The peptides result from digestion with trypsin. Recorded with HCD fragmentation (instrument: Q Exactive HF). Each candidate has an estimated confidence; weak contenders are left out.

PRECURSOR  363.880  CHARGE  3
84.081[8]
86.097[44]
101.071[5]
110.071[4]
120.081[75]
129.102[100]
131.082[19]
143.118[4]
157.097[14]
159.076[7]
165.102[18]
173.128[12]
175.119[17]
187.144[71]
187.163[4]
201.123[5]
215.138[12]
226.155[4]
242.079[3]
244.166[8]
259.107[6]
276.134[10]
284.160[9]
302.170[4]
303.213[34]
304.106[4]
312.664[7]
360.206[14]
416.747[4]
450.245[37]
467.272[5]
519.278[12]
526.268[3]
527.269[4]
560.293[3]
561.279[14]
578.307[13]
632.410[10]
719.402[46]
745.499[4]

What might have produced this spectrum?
{"GVTISITDKR": "99%"}

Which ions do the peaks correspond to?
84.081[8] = Imm-K-NH3
86.097[44] = Imm-L/I
101.071[5] = none
110.071[4] = none
120.081[75] = none
129.102[100] = a2
131.082[19] = none
143.118[4] = none
157.097[14] = b2
159.076[7] = none
165.102[18] = none
173.128[12] = int. VT-CO
175.119[17] = y1
187.144[71] = int. TI-CO
187.163[4] = none
201.123[5] = int. VT
215.138[12] = int. TI
226.155[4] = none
242.079[3] = none
244.166[8] = none
259.107[6] = none
276.134[10] = none
284.160[9] = int. TIS-H2O
302.170[4] = int. TIS
303.213[34] = y2
304.106[4] = none
312.664[7] = none
360.206[14] = y6 2+
416.747[4] = y7 2+
450.245[37] = none
467.272[5] = y8 2+
519.278[12] = none
526.268[3] = none
527.269[4] = none
560.293[3] = none
561.279[14] = none
578.307[13] = none
632.410[10] = none
719.402[46] = y6
745.499[4] = none